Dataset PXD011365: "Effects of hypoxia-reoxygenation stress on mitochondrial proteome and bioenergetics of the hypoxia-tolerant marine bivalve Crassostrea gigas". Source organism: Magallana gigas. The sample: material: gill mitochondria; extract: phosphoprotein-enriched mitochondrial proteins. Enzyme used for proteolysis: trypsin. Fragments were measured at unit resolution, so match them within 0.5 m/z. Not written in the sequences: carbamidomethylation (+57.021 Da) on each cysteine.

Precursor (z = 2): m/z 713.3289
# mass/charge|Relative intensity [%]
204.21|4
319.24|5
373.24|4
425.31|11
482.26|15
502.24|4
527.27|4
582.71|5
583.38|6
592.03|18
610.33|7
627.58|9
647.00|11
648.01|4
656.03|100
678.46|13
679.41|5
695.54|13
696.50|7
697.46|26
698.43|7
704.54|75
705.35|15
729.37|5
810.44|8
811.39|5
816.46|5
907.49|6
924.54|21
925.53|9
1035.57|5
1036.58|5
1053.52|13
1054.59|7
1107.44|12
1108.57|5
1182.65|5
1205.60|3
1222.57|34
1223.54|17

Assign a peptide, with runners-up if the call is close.
DGAEENLSKYDGK
Match confidence: high

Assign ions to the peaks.
y2+ (204.21); y3+ (319.24); b4+ (373.24); y4+ (482.26); b5+ (502.24); y9++ (527.27); y10++ (592.03); y5+ (610.33); y11++ (627.58); y12-H2O++ (647.00); y12++ (656.03); y6+ (697.46); y6+ M+1 (698.43); precursor-H2O++ (704.54); b7+ (729.37); y7+ (810.44); y7+ M+1 (811.39); b8+ (816.46); y8-NH3+ (907.49); y8+ (924.54); y8+ M+1 (925.53); y9-H2O+ (1035.57); y9+ (1053.52); y9+ M+1 (1054.59); b10+ (1107.44); b10+ M+1 (1108.57); y10+ (1182.65); b11-NH3+ (1205.60); b11+ (1222.57); b11+ M+1 (1223.54)

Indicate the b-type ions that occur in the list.
b4, b5, b7, b8, b10 and b11.

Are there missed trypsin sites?
Missed cleavage count: 1; located after K9.

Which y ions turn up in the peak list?
y2, y3, y4, y5, y6, y7, y8, y9, y10, y11 and y12.

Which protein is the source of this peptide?
Calnexin (A0A8W8L8I4), residues 134 to 146; number of other genes with the same peptide: 8.